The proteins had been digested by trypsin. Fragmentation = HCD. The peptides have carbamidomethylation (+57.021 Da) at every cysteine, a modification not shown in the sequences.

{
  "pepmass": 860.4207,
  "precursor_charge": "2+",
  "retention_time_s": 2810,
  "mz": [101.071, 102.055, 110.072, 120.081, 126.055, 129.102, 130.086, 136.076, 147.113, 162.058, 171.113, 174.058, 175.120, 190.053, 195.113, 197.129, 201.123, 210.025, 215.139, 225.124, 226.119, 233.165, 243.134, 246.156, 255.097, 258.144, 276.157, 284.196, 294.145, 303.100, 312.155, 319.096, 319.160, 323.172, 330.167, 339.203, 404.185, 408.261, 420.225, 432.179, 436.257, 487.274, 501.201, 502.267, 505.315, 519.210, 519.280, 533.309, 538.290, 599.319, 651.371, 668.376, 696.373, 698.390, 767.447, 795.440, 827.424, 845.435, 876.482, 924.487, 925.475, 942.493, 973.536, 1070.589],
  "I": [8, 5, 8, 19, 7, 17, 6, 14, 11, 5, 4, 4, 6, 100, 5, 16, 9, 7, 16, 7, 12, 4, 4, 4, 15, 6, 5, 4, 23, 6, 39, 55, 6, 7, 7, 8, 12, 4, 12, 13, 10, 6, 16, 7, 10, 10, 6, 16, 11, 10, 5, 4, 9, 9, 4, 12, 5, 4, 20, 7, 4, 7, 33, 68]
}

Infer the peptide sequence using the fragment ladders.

Precursor (2+) at m/z 860.4207: neutral mass 1718.827 Da.

y ions, from the C-terminus, starting at water plus a proton (19.018):
y1 147.113: +128.095 = K
y2 276.157: +129.044 = E
y4 538.290: +262.133 = a gap (could be V + Y, in either order)
y5 651.371: +113.081 = L/I
y7 876.482: +225.111 = a gap (could be P + Q, in either order)
y8 973.536: +97.054 = P
y9 1070.589: +97.053 = P
From the end of the y ladder to the whole peptide (MH+): 649.25 = a stretch that the mass alone does not identify

Start at 1.007 (a proton) and follow the b series from the N-terminus:
b1 190.053: +189.046 = M(+15.99) with the terminal +42.01
b2 319.096: +129.043 = E
b3 432.179: +113.083 = L/I
b4 519.210: +87.031 = S

Across the two ladders, b 519.210 to the complement of y 1070.589: 131.04 = M

These steps get as far as (+42.01)-M(+15.99)ELSMPP[gap 225.111]L[gap 262.133]EK, leaving the gaps open. Read L as L or I.

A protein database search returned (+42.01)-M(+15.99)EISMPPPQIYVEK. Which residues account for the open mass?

225.111: PQ, 225.111 by calculation
262.133: YV, 262.132 by calculation
The peptide's calculated mass is 1718.826 Da.

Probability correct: 0.99
Explained peaks:
y1: 147.113
y2: 276.157
y4: 538.290
y5: 651.371
y7: 876.482
y8: 973.536
y8^2+: 487.274
y9: 1070.589
b1: 190.053
b2: 319.096
b3: 432.179
b4: 519.210
y1-H2O: 129.102
y1-NH3: 130.086
y2-H2O: 258.144
b2-CH4SO: 255.097
b4-H2O: 501.201
a1: 162.058
a3: 404.185
int PP: 195.113
int IS: 201.123
int EI-CO: 215.139
int EI-H2O: 225.124
int PQ: 226.119
int EI: 243.134
int EIS-H2O: 312.155
int PPQ: 323.172
int EIS: 330.167
int PQI: 339.203
int PPPQ: 420.225
int PPQI: 436.257
int PQIY: 502.267
int PPPQI: 533.309
int PPQIY: 599.319
int PPPQIY: 696.373
int PPQIYV: 698.390
imm. Q: 101.071
imm. E: 102.055
imm. Y: 136.076